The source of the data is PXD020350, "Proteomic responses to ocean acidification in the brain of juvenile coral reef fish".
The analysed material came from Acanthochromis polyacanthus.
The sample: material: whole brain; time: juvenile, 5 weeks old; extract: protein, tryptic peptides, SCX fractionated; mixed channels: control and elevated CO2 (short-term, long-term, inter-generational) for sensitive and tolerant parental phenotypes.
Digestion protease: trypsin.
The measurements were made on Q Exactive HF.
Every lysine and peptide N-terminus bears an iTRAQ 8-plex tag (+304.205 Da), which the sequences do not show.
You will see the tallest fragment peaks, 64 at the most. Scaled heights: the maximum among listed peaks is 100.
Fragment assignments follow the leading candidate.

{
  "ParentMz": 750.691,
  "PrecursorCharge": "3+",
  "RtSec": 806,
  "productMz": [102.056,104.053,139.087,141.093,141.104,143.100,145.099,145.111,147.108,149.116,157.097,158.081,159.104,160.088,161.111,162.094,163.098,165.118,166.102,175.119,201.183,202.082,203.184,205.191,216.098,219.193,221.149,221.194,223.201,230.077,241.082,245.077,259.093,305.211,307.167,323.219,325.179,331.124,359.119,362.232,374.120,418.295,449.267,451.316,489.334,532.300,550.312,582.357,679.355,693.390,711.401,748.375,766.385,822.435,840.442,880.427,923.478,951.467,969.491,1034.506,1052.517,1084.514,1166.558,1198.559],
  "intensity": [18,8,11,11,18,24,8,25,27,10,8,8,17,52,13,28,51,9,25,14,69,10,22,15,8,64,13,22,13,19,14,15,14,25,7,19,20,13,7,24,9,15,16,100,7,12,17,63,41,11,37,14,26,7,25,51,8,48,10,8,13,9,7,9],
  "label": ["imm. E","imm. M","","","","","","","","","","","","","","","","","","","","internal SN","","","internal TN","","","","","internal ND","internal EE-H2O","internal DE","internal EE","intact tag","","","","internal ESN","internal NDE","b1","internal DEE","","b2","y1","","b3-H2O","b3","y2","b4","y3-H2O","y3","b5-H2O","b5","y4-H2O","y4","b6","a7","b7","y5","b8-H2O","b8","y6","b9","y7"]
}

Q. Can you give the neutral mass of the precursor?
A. 2249.051 Da, from (m/z − 1.00728) × 3.

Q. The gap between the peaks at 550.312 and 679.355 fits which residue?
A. The interval measures 129.043 and matches glutamate (E), residue mass 129.043.

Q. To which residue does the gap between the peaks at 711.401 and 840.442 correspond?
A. The spacing comes out at 129.041. That corresponds to glutamate (E), residue mass 129.043.

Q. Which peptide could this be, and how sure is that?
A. GSTESNATNDEEEMK, 0.99

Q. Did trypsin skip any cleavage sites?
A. Count: 0.

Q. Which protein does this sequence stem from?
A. calcium/calmodulin-dependent protein kinase (A0A3Q1GVM2), residues 394 to 408 (shared; other genes: 2).

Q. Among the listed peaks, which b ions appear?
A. b1, b2, b3, b4, b5, b6, b7, b8 and b9.